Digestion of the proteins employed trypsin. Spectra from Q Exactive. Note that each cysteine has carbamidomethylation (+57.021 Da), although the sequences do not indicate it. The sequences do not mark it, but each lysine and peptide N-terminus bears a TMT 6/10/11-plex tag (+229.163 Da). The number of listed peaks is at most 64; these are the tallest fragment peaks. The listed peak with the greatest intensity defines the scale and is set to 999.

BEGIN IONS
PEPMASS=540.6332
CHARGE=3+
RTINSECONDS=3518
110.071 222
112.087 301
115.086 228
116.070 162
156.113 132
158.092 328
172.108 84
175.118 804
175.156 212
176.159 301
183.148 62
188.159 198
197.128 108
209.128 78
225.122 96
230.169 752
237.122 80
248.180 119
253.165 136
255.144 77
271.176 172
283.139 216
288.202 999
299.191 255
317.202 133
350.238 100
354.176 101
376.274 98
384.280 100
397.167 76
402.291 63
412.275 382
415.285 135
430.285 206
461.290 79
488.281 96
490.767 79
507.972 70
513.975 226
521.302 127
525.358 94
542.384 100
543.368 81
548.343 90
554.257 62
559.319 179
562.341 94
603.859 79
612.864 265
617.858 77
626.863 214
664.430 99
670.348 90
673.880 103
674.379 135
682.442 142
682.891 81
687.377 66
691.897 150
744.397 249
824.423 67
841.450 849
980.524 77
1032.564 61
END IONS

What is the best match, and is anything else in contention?
- S[+79.9663]LLRPGQAAELR (prob. 0.99)

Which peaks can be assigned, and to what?
175.118 [y(1)]; 288.202 [y(2)]; 209.128 [y(3) 2+]; 488.281 [y(4)]; 559.319 [y(5)]; 687.377 [y(6)]; 744.397 [y(7)]; 841.450 [y(8)]; 397.167 [b(1)]; 158.092 [y(1)-NH3]; 271.176 [y(2)-NH3]; 670.348 [y(6)-NH3]; 824.423 [y(8)-NH3]; 980.524 [y(9)-NH3]; 490.767 [y(9)-NH3 2+]; 412.275 [b(2)-H3PO4]; 525.358 [b(3)-H3PO4]; 617.858 [b(10)-H3PO4 2+]; 507.972 [precursor-H3PO4 3+]; 283.139 [internal-PGQ]; 354.176 [internal-PGQA]; 554.257 [internal-PGQAAE]; 112.087 [imm(R-NH3)]; 230.169 [tag ion]

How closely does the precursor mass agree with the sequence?
theoretical_mz=540.6326; error=+1.2 ppm.